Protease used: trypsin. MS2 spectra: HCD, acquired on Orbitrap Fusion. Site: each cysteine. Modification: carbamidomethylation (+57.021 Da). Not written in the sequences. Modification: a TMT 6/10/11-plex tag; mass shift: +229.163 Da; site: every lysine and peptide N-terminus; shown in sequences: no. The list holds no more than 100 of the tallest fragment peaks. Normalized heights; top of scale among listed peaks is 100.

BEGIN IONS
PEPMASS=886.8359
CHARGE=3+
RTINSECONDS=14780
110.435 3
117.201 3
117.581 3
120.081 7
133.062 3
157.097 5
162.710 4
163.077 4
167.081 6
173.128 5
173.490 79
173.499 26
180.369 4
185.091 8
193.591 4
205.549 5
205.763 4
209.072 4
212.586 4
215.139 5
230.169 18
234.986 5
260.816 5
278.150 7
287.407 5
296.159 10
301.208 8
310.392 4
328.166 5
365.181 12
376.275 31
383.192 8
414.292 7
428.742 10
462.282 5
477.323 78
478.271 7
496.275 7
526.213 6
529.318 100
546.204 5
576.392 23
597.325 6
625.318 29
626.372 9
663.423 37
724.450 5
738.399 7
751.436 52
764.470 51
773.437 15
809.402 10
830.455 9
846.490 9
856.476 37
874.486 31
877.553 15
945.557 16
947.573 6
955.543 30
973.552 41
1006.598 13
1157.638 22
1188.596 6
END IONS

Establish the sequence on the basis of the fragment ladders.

The precursor ion (m/z 886.8359, charge 3+) has a neutral mass of 2657.486 Da.

y ions, from the C-terminus, starting at water plus a proton (19.018):
y1 376.275: +357.257 = K(+229.16)
y2 477.323: +101.048 = T
y3 576.392: +99.069 = V
y4 663.423: +87.031 = S
y5 764.470: +101.047 = T
y6 877.553: +113.083 = L/I
y7 1006.598: +129.045 = E
Whole peptide (MH+) minus the last y ion: 1651.90 = an open gap

b series, reading in from the N-terminus, initial value a proton (1.007):
b1 301.208: +300.201 = A with the terminal +229.16
b2 414.292: +113.084 = L/I
b3 529.318: +115.026 = D
b4 626.372: +97.054 = P
b5 773.437: +147.065 = F
b6 874.486: +101.049 = T
b7 973.552: +99.066 = V
b9 1157.638: +184.086 = maybe P + S; order not shown

The complement of y 1006.598 lies 495.26 from b 1157.638: an open gap

Together the steps give ALDPFTV[184.086][495.26]ELTSVTK, with each open stretch written as its mass. Each L may be isoleucine.

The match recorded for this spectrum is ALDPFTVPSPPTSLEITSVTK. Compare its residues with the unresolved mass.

PS accounts for the 184.086 gap (calc. 184.085).
PPTSL accounts for the 495.26 gap (calc. 495.269).
Its calculated mass is 2657.493 Da, and the precursor gives 2657.486.

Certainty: 99%
Ion assignments:
- y1, 376.275
- y2, 477.323
- y3, 576.392
- y4, 663.423
- y5, 764.470
- y6, 877.553
- y7, 1006.598
- y12^2, 751.436
- b1, 301.208
- b2, 414.292
- b3, 529.318
- b4, 626.372
- b5, 773.437
- b6, 874.486
- b7, 973.552
- b9, 1157.638
- b6-18, 856.476
- b7-18, 955.543
- a6, 846.490
- a7, 945.557
- internal PS-28, 157.097
- internal PS-18, 167.081
- internal PS, 185.091
- internal IT, 215.139
- internal PPT-18, 278.150
- internal PPT, 296.159
- internal SPPT, 383.192
- internal PPTSL, 496.275
- internal PPTSLE, 625.318
- F immonium, 120.081
- whole tag, 230.169